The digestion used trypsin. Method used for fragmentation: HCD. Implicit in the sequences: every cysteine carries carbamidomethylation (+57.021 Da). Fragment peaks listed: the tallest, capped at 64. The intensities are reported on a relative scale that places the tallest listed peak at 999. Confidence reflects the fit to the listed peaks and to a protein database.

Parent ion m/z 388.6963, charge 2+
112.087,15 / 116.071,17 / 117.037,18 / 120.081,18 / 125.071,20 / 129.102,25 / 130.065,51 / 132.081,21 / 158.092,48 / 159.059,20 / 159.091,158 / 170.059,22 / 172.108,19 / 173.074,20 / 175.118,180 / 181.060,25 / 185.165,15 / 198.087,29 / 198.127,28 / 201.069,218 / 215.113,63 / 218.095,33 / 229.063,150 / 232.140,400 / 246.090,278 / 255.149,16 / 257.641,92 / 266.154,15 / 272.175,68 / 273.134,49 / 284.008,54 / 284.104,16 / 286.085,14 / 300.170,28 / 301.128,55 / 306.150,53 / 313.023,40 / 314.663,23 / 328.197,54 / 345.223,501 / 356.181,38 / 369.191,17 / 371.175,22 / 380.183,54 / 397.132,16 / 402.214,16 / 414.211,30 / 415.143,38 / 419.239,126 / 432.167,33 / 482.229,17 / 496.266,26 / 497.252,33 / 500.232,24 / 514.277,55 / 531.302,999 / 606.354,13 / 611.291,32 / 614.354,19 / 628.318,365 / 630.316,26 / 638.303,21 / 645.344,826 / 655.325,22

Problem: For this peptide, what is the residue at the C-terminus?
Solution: R (arginine).

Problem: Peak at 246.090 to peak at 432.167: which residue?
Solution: Delta = 186.077; match: tryptophan (W) (residue mass 186.079).

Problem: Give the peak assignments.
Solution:
m/z 112.087: immonium R-NH3
m/z 158.092: y1-NH3
m/z 159.091: immonium W
m/z 175.118: y1
m/z 215.113: y2-NH3
m/z 218.095: a2
m/z 229.063: b2-NH3
m/z 232.140: y2
m/z 246.090: b2
m/z 257.641: y4-NH3^2
m/z 266.154: y4^2
m/z 272.175: WL-CO internal
m/z 273.134: NW-CO internal
m/z 300.170: WL internal
m/z 301.128: NW internal
m/z 314.663: y5-NH3^2
m/z 328.197: y3-NH3
m/z 345.223: y3
m/z 380.183: precursor-NH3^2
m/z 414.211: NWL internal
m/z 415.143: b3-NH3
m/z 432.167: b3
m/z 514.277: y4-NH3
m/z 531.302: y4
m/z 628.318: y5-NH3
m/z 645.344: y5

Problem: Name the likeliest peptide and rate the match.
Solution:
1. MNWLGR: 98%

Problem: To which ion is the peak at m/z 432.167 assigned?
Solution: m/z 432.167 represents b3, namely the first 3 residues (MNW), charge 1+.

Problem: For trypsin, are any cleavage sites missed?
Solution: Missed sites: 0.